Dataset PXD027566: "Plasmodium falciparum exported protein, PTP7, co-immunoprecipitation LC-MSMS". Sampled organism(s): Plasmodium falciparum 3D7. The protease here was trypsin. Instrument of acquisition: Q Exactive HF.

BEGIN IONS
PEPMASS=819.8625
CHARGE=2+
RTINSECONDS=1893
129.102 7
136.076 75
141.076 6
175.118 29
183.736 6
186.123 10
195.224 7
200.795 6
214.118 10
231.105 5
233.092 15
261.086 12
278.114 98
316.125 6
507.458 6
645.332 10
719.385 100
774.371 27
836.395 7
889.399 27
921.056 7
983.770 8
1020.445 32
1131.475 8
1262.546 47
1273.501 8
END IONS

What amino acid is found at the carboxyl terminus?
Residue: arginine (R).

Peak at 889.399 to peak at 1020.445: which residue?
The residue matching the gap of 131.046 is methionine (M), residue mass 131.040.

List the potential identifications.
1. YNVNQMDENLQDR, confident, 99%

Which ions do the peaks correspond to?
immonium Y 136.076
y1 175.118
internal NV-CO 186.123
internal NV 214.118
b2-NH3 261.086
b2 278.114
y5 645.332
y6 774.371
y7 889.399
y8 1020.445
y9-NH3 1131.475
y10 1262.546

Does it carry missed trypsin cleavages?
There are none.

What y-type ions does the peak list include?
y1, y5, y6, y7, y8 and y10.

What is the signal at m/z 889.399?
The ion y7 gives the peak at m/z 889.399; it corresponds to the last 7 residues (DENLQDR), charge 1+.

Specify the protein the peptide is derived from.
Uncharacterized protein (PF3D7_0221200, Q8I652), residues 87 to 99.